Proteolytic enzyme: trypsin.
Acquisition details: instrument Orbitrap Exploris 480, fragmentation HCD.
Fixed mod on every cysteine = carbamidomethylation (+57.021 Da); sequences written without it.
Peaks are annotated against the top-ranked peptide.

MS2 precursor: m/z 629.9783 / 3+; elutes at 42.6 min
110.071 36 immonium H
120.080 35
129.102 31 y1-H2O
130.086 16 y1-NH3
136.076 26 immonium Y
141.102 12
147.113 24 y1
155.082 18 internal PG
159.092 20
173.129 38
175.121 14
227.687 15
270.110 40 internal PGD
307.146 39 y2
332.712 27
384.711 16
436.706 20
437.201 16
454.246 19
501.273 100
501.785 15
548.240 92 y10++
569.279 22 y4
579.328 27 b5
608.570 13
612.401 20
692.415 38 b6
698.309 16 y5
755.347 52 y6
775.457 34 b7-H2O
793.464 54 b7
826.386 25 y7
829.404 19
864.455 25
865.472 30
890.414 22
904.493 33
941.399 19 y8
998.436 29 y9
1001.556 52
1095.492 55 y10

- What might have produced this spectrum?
  LTIHNITPGDAGEYVCK - 99%

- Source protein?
  Adhesion G protein-coupled receptor F5 (ADGRF5, Q8IZF2), residues 335 to 351.